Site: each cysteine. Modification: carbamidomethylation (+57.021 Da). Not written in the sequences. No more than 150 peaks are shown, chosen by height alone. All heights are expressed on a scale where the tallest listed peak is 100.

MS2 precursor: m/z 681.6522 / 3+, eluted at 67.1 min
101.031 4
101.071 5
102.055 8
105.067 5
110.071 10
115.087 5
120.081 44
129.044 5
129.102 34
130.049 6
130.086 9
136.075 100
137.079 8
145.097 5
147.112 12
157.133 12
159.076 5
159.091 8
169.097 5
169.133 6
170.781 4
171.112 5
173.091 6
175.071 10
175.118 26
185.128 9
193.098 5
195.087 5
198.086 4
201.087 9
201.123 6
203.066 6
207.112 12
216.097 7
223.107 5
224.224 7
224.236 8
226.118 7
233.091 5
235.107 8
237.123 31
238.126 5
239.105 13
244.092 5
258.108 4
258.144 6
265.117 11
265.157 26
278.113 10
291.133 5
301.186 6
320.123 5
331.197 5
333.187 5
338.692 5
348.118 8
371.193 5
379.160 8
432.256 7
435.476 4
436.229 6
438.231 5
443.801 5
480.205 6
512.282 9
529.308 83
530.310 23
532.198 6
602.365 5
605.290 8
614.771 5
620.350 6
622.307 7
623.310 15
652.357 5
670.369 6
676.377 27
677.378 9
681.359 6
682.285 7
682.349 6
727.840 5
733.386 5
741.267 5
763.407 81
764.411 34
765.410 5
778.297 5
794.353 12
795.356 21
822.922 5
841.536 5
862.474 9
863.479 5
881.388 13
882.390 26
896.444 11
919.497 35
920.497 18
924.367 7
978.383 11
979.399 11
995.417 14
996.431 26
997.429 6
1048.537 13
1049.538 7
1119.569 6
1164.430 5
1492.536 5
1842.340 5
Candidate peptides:
1) TYNTNSDQAEGVSFPVASR, 99%
Elemental formula: C86H131N25O33
Calculated mass: 2041.9341 Da
Matched intensity: 61%
Bonds covered: 13 of 18
Observed mass: 2041.935 Da
Order not fixed by the main ion series: T1-Y2, N5-Q8, A17-S18
Labelled peaks: imm. Q at 101.071 | imm. E at 102.055 | imm. F at 120.081 | imm. Y at 136.075 | imm. Y M+1 at 137.079 | internal-AS at 159.076 | internal-VA at 171.112 | internal-AE-CO at 173.091 | internal-SD-CO at 175.071 | y1 at 175.118 | internal-NT-H2O at 198.086 | internal-AE at 201.087 | internal-SD at 203.066 | internal-SF-CO at 207.112 | internal-NT at 216.097 | internal-SF at 235.107 | a2 at 237.123 | a2 M+1 at 238.126 | internal-DQ at 244.092 | internal-AEG at 258.108 | internal-VAS at 258.144 | b2 at 265.117 | y5 2+ at 265.157 | internal-YN at 278.113 | y3 at 333.187 | y6 2+ at 338.692 | b3 at 379.160 | y4 at 432.256 | b4 at 480.205 | y5-NH3 at 512.282 | y5 at 529.308 | y5 M+1 at 530.310 | y6 at 676.377 | y6 M+1 at 677.378 | y7 at 763.407 | y7 M+1 at 764.411 | y7 M+2 at 765.410 | b7-H2O at 778.297 | y8 at 862.474 | y8 M+1 at 863.479 | y9 at 919.497 | y9 M+1 at 920.497 | b8 at 924.367 | b9-NH3 at 978.383 | y10 at 1048.537 | y10 M+1 at 1049.538 | y11 at 1119.569 | b11-NH3 at 1164.430

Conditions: The sample: organism: Arabidopsis thaliana; strain: Col-0; material: purified chloroplasts from rosette leaves; time: about 9 weeks after sowing; medium: potting mix, short day (10 h light); extract: PreOmics iST lysis, S-trap tryptic digest. Digestion: trypsin. Data were collected with HCD fragmentation on Q Exactive HF.